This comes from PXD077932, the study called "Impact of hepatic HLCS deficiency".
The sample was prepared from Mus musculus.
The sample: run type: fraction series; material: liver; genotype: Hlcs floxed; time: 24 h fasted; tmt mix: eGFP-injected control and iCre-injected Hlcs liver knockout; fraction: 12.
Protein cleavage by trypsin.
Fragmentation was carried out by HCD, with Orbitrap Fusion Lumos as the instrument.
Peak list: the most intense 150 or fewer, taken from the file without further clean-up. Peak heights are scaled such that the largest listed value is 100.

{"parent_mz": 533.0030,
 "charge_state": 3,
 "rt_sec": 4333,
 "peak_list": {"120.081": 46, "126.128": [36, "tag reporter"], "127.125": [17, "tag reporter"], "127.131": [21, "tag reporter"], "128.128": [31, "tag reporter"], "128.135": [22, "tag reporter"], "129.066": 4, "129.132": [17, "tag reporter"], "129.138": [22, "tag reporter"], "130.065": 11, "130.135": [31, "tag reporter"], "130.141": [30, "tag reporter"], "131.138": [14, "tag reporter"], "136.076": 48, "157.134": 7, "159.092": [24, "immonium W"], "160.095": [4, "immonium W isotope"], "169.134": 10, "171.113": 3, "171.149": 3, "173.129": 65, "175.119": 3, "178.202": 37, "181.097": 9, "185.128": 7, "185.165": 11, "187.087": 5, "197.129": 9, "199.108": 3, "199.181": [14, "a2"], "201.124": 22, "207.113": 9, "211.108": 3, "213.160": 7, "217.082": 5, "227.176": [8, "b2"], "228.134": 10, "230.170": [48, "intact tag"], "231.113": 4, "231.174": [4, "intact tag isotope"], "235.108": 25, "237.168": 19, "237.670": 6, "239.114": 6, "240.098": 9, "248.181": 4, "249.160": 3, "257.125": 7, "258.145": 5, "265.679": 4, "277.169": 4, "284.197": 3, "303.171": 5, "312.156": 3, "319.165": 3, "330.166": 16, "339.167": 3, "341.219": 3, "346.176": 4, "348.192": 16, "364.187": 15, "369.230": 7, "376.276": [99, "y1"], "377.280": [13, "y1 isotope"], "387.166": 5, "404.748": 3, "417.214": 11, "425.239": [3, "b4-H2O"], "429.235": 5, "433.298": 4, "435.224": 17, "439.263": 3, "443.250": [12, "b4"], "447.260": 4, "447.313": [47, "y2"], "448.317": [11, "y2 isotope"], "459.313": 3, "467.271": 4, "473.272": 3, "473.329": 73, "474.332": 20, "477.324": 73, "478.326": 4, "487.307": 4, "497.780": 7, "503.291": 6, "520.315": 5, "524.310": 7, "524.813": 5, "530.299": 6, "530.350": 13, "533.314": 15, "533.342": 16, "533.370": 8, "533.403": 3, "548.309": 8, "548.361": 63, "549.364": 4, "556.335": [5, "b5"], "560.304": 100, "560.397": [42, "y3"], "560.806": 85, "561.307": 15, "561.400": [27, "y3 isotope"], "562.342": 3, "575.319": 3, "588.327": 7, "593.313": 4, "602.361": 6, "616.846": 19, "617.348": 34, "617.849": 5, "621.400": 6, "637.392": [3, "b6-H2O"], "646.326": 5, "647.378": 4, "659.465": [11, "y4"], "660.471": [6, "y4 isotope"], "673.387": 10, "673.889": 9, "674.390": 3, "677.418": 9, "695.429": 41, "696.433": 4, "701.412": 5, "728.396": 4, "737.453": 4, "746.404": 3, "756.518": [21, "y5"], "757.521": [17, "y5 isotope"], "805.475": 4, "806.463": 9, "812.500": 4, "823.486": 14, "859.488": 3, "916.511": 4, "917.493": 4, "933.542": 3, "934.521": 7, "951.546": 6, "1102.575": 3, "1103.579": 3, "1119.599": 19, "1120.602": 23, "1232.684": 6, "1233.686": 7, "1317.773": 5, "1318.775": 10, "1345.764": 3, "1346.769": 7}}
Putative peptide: ILTDIVWPVIAK[TMT6plex] - confident
PTMs: a TMT 6/10/11-plex tag on K12 | Molecular formula: C75[13C]4H130N15[15N]O18 | Calculated mass: 1595.9854 Da | Precursor mass error: +1.1 ppm | Protein match: Bifunctional coenzyme A synthase (Coasy, Q9DBL7) | Position in protein: 438-449 | Protein's organism: Mus musculus | Order taken from the database: T3-D4, V6-W7